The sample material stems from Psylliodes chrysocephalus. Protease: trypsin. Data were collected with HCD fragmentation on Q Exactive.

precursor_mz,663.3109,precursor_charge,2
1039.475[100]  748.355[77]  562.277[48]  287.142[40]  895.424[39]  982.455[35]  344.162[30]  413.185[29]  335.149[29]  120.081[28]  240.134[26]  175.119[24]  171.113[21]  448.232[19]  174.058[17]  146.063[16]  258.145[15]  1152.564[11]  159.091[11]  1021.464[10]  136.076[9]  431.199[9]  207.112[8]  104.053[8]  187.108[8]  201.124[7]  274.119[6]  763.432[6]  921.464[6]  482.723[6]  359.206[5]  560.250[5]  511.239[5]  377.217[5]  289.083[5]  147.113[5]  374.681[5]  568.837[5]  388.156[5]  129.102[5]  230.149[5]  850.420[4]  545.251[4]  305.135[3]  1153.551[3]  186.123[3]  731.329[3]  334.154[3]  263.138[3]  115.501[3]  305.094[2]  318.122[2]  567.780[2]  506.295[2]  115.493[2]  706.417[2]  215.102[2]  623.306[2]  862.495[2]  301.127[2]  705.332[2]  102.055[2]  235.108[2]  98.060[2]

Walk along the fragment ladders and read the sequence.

With m/z 663.3109 and charge 2+, the precursor has a neutral mass of 1324.607 Da.

y series, C-terminal residue first, counted from water plus a proton (19.018):
y1 175.119: +156.101 = R
y2 335.149: +160.030 = C(+57.02)
y3 448.232: +113.083 = L/I
y4 562.277: +114.045 = N
y5 748.355: +186.078 = W
y6 895.424: +147.069 = F
y7 982.455: +87.031 = S
y8 1039.475: +57.020 = G
y9 1152.564: +113.089 = L/I
From the final y ion to the full peptide (MH+): 173.05 = M with the terminal +42.01

Here is the b series, read from the N-terminus and starting from a proton (1.007):
b1 174.058: +173.051 = M with the terminal +42.01
b2 287.142: +113.084 = L/I
b3 344.162: +57.020 = G
b4 431.199: +87.037 = S

Matched to [Acetyl]-MIGSFWNLC[Carbamidomethyl]R, 1324.606 Da calc. Caveat: nothing in these steps tells L from I.

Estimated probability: 0.99
Fragment matches: 1039.475 = y8, 748.355 = y5, 562.277 = y4, 287.142 = b2, 895.424 = y6, 982.455 = y7, 344.162 = b3, 413.185 = b4-18, 335.149 = y2, 120.081 = imm. F, 240.134 = int(IGS-18), 175.119 = y1, 171.113 = int(IG), 448.232 = y3, 174.058 = b1, 146.063 = a1, 258.145 = int(IGS), 1152.564 = y9, 159.091 = imm. W, 1021.464 = y8-18, 431.199 = b4, 207.112 = int(SF-28), 104.053 = imm. M, 482.723 = y7-18(2+), 560.250 = b5-18, 511.239 = y8-18(2+), 374.681 = y5(2+), 545.251 = y4-17, 731.329 = y5-17, 334.154 = int(FW), 318.122 = y2-17, 567.780 = y9-18(2+), 301.127 = int(WN), 235.108 = int(SF)